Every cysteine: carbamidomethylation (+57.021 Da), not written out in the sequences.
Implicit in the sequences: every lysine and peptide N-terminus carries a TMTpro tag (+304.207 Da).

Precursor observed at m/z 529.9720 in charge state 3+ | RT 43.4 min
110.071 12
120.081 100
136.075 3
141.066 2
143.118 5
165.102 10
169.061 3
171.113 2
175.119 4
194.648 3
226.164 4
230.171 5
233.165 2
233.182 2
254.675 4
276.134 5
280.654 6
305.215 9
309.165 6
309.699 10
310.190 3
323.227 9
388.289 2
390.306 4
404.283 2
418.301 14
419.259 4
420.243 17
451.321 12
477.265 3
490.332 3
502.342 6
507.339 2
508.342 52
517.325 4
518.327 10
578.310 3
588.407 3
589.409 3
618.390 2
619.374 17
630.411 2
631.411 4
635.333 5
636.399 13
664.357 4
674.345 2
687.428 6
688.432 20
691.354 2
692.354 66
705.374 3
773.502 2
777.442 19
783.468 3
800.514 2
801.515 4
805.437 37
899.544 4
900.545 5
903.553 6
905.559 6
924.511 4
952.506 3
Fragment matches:
immonium F	120.081
b(5)	692.354
y(2)	508.342
b(6)	805.437
a(6)	777.442
y(3)-NH3	619.374
b(1)	420.243
y(3)	636.399
y(1)	451.321
intact tag	305.215
b(4)	635.333
int. FQ	276.134
int. GL-CO	143.118
a(5)	664.357
y(1)++	226.164
y(2)++	254.675
a(7)	924.511
b(2)	477.265
b(7)	952.506
y(4)	783.468
b(3)	578.310
y(3)-NH3++	310.190
y(2)-H2O	490.332
y(3)-H2O	618.390
b(5)-H2O	674.345
int. GL	171.113
Peptide: N(+0.98)GTGGLFQGK
Chance of being right: 99%
Other candidates: none
PTMs: deamidation on N1
Theoretical neutral mass: 1586.8914 Da
Bond coverage: 9 of 9
Protein match: Targeting protein for Xklp2 (TPX2, Q9ULW0)
Observed mass: 1586.894 Da

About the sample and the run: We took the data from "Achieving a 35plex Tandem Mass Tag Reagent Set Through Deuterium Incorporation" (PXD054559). Organism of origin: Homo sapiens. The sample: material: cells. Digestion enzyme: trypsin. The fragments were produced by HCD.